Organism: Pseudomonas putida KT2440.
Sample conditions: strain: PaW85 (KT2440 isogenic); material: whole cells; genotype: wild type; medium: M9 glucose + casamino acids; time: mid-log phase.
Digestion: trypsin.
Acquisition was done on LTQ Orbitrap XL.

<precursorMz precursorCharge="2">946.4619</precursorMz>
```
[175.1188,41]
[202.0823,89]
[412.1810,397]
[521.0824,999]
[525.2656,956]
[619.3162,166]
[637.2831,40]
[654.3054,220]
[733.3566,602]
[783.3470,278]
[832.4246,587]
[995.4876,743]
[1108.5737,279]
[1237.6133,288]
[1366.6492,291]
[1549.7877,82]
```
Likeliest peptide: (-17.03)-QVSDLEELYVNGSQTAR
Est. probability: 0.90
PTMs: cyclisation to pyroglutamate on the N-terminus
Calculated mass: 1890.8959 Da
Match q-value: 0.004
Measured neutral mass: 1890.909 Da
Peak assignments: 175.1188 = y1; 619.3162 = y6; 637.2831 = b6-18; 733.3566 = y7; 832.4246 = y8; 995.4876 = y9; 1108.5737 = y10; 1237.6133 = y11; 1366.6492 = y12